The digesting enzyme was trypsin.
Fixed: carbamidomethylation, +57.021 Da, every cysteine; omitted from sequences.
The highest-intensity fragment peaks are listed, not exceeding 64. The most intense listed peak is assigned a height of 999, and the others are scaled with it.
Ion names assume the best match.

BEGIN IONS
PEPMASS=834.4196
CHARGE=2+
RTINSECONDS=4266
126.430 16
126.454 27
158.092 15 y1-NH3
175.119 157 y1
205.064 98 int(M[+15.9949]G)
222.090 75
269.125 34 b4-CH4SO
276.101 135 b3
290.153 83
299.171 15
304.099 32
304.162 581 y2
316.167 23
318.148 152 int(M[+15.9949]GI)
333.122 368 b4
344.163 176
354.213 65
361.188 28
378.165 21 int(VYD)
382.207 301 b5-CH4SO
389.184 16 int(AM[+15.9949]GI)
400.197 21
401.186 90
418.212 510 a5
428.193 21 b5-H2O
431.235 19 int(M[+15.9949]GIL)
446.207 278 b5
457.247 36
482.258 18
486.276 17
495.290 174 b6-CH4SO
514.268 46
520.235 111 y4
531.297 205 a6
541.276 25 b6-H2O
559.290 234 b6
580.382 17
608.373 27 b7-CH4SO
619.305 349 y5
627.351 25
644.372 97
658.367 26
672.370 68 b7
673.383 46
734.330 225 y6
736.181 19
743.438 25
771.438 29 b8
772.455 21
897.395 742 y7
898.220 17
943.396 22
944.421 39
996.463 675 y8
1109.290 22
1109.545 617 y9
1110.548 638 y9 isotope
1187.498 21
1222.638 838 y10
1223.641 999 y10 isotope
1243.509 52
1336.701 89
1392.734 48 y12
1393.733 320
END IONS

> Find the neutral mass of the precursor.
1666.825 Da, obtained as 2 × (m/z − 1.00728).

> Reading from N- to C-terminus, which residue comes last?
R (arginine).

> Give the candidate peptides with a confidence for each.
GAM[+15.9949]GILLVYDVTDER
Assignment confidence: very high, 99%

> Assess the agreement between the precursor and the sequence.
Error in ppm: +0.6 (calculated m/z 834.4191).

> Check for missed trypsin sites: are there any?
None were missed.

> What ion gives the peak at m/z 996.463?
The peak at m/z 996.463 is y8: the last 8 residues (VYDVTDER), charge 1+.